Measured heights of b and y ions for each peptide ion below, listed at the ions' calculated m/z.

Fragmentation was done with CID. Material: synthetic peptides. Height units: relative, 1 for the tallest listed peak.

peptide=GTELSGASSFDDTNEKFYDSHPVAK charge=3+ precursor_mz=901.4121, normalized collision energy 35
1278.562	0.03 [b24 2+]
1272.580	0.05 [y23 2+]
1243.043	0.01 [b23 2+]
1208.059	0.24 [y22 2+]
1191.616	0.02 [y10]
1167.480	0.02 [b12]
1151.517	1.00 [y21 2+]
1144.983	0.04 [b21 2+]
1108.000	0.93 [y20 2+]
1079.490	0.24 [y19 2+]
1063.521	0.03 [y9]
1052.453	0.03 [b11]
1043.971	0.67 [y18 2+]
1032.937	0.02 [b19 2+]
1000.455	0.35 [y17 2+]
975.424	0.02 [b18 2+]
956.939	0.19 [y16 2+]
937.426	0.01 [b10]
916.452	0.05 [y8]
883.405	0.45 [y15 2+]
825.892	0.08 [y14 2+]
820.358	0.01 [b16 2+]
790.358	0.02 [b9]
768.378	0.11 [y13 2+]
753.389	0.05 [y7]
717.854	0.01 [y12 2+]
703.326	0.06 [b8]
660.833	0.02 [y11 2+]
638.362	0.10 [y6]
616.294	0.18 [b7]
596.311	0.05 [y10 2+]
551.330	0.02 [y5]
545.257	0.02 [b6]
532.264	0.02 [y9 2+]
488.235	0.07 [b5]
414.271	0.14 [y4]
401.203	0.06 [b4]
288.119	0.02 [b3]

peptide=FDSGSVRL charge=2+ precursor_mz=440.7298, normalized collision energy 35
749.358	0.06 [b7]
733.384	0.08 [y7]
618.357	1.00 [y6]
531.325	0.19 [y5]
474.303	0.13 [y4]
387.271	0.10 [y3]
375.182	0.10 [b7 2+]
350.135	0.10 [b3]
309.682	0.04 [y6 2+]
288.203	0.06 [y2]
263.103	0.62 [b2]
132.102	0.04 [y1]

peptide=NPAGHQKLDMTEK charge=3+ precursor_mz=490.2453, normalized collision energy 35
1092.526	0.02 [b10]
961.485	0.02 [b9]
864.450	0.04 [y7]
846.458	0.04 [b8]
736.355	0.78 [y6]
733.374	0.07 [b7]
677.843	0.52 [y12 2+]
661.812	0.74 [b12 2+]
629.316	0.15 [y11 2+]
623.271	1.00 [y5]
605.279	0.17 [b6]
597.290	0.30 [b11 2+]
593.798	0.11 [y10 2+]
565.287	0.13 [y9 2+]
546.766	0.20 [b10 2+]
508.244	0.96 [y4]
481.246	0.98 [b9 2+]
477.220	0.24 [b5]
432.728	0.09 [y7 2+]
423.733	0.65 [b8 2+]
377.203	0.26 [y3]
368.681	0.04 [y6 2+]
367.191	0.83 [b7 2+]
340.162	0.02 [b4]
283.140	0.02 [b3]
276.155	0.11 [y2]
239.114	0.04 [b5 2+]
147.113	0.11 [y1]

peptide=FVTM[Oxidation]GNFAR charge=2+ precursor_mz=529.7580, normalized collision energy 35
911.440	0.02 [y8]
884.397	0.02 [b8]
813.360	0.31 [b7]
812.372	0.73 [y7]
711.324	0.16 [y6]
666.292	0.02 [b6]
564.289	0.27 [y5]
507.267	0.06 [y4]
495.227	0.05 [b4]
456.224	0.05 [y8 2+]
406.690	1.00 [y7 2+]
393.224	0.05 [y3]
356.166	0.01 [y6 2+]
348.192	0.08 [b3]
247.144	0.17 [b2]
246.156	0.04 [y2]
175.119	0.03 [y1]

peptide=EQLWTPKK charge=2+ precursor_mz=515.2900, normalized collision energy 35
883.467	0.11 [b7]
772.472	0.86 [y6]
755.372	0.02 [b6]
659.388	0.75 [y5]
658.320	0.14 [b5]
557.272	0.09 [b4]
473.308	1.00 [y4]
450.769	0.22 [y7 2+]
442.237	0.09 [b7 2+]
386.739	0.11 [y6 2+]
372.261	0.57 [y3]
371.193	0.14 [b3]
275.208	0.04 [y2]
258.108	0.25 [b2]
147.113	0.02 [y1]